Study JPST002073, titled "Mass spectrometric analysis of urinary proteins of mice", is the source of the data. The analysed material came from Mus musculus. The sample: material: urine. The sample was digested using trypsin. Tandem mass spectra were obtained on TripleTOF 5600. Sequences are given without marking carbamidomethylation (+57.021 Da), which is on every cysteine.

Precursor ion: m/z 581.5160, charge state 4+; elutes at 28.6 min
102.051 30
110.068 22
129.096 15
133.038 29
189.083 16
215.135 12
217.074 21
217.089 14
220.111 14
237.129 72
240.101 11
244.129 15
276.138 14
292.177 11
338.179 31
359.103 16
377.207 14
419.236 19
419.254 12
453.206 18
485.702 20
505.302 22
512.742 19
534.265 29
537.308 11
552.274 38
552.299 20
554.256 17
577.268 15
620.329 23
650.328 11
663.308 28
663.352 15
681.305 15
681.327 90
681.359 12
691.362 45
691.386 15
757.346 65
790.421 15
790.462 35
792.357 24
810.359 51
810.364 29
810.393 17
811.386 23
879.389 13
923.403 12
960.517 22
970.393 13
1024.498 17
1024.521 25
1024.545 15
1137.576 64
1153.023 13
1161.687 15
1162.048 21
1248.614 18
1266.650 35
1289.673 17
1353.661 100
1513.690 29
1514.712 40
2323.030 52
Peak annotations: y3 at 377.207 | y4 at 505.302 | y5 at 620.329 | y6 at 691.362 | y7 at 790.421 | y9 at 1024.498 | y9++ at 512.742 | y10 at 1137.576 | y12 at 1353.661 | y13 at 1513.690 | y13++ at 757.346 | b3 at 338.179 | b5 at 552.274 | b6 at 681.327 | b7 at 810.364 | b8 at 970.393 | b8++ at 485.702 | y11-H2O at 1248.614 | b4-H2O at 419.236 | b5-H2O at 534.265 | b6-H2O at 663.308 | b7-H2O at 792.357 | precursor-NH3++++ at 577.268 | precursor at 2323.030 | DK internal at 244.129 | HTVD internal at 453.206 | H immonium at 110.068
Top hit: VHTVDEECSELSM[+15.9949]VADKTEK, 0.98
Mods: oxidation on M13; Chemical formula: C94H155N25O39S2; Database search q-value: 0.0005; Taxon: Mus musculus; Observed mass: 2322.035 Da; Residues whose order the peaks leave open: V1-T3, V4-D5, S9-E10, S12-M13, T18-K20